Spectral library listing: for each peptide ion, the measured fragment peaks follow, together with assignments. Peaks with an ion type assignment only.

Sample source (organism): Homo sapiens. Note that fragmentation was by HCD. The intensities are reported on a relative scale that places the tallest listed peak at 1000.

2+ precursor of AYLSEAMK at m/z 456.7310
129.103=85 [y1-H2O], 130.088=47 [y1-NH3], 136.077=1000 [immonium Y], 147.114=109 [y1], 189.089=26 [internal SE-CO], 201.124=25 [internal LS], 207.114=933 [a2], 217.083=94 [internal SE],
235.109=252 [b2], 249.162=107 [internal YL-CO], 260.145=14 [y2-H2O], 277.155=23 [internal YL], 278.155=173 [y2], 288.120=202 [internal SEA], 312.157=46 [internal LSE-H2O], 330.167=25 [internal LSE],
349.193=196 [y3], 401.205=144 [internal LSEA], 419.164=47 [internal SEAM], 478.236=69 [y4], 565.269=489 [y5], 660.340=39 [y6-H2O], 678.353=782 [y6], 841.417=91 [y7]
Confidence: very strong

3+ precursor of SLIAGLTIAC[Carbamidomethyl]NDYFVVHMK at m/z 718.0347
157.133=107 [internal IA-CO], 171.113=160 [internal GL], 173.129=1000 [a2], 185.129=112 [internal IA], 187.144=213 [internal LT-CO], 197.129=124 [internal LT-H2O], 201.124=720 [b2], 215.140=188 [internal LT],
242.151=222 [internal IAG], 254.150=173 [internal GLT-H2O], 272.160=159 [internal GLT], 278.153=124 [y2], 314.209=191 [b3], 343.197=128 [internal AGLT], 415.211=349 [y3], 514.281=252 [y4],
613.348=105 [y5], 760.424=164 [y6], 923.469=174 [y7], 1038.506=124 [y8], 1152.559=202 [y9], 1312.574=390 [y10], 1383.617=530 [y11], 1496.714=115 [y12]
Confidence: very strong

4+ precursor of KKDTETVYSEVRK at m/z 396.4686
129.104=130 [b2 2+], 136.077=1000 [immonium Y], 173.130=510 [internal TV-CO], 201.125=186 [internal TV], 201.647=135 [y3 2+], 223.110=86 [internal YS-CO], 251.105=66 [internal YS], 303.217=121 [y2],
309.685=212 [y5 2+], 382.212=76 [y6-H2O 2+], 391.217=815 [y6 2+], 392.216=361 [precursor-NH3 4+], 392.464=286 [precursor-NH3 4+ iso1], 402.286=386 [y3], 440.752=206 [y7 2+], 491.276=323 [y8 2+],
531.329=365 [y4], 600.351=91 [y5-H2O], 618.363=930 [y5], 686.345=131 [b6-NH3], 703.366=109 [b6], 781.427=676 [y6]
Confidence: very strong